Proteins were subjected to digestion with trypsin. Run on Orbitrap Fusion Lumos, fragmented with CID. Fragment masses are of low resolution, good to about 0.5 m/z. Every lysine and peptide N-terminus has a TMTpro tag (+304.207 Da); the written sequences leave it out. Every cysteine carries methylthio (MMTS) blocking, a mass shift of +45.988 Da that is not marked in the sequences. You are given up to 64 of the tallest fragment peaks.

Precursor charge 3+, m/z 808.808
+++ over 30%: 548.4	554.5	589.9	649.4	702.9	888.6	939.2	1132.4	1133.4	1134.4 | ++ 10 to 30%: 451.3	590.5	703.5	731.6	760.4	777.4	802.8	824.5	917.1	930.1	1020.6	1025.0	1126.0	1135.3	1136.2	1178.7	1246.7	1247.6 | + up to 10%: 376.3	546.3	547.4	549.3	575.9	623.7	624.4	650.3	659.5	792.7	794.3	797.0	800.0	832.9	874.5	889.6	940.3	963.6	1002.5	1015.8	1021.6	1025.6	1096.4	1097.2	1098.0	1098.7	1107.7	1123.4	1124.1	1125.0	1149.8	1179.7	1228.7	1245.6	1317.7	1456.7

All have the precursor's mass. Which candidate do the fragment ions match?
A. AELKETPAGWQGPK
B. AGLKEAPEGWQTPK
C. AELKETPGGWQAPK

B, i.e. AGLKEAPEGWQTPK. Matching b and y ions: 9 for A, 24 for B and 9 for C.

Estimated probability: 0.99
Fragment ions:
548.4	y(2)+
939.2	b(12)++
888.6	b(11)++
589.9	b(6)++
554.5	b(5)++
702.9	b(8)++
649.4	y(3)+
1020.6	y(6)+
824.5	b(10)++
1246.7	y(8)+
802.8	parent-H2O+++
1178.7	b(6)+
451.3	y(1)+
731.6	b(9)++
1025.0	y(13)++
777.4	y(4)+
760.4	y(4)-NH3+
1247.6	y(8)+ M+1
930.1	b(12)-H2O++
549.3	y(2)+ M+1
1317.7	y(9)+
1107.7	b(5)+
1179.7	b(6)+ M+1
1228.7	y(8)-H2O+
1021.6	y(6)+ M+1
659.5	y(9)++
376.3	b(1)+
963.6	y(5)+
546.3	b(3)+
1002.5	y(6)-H2O+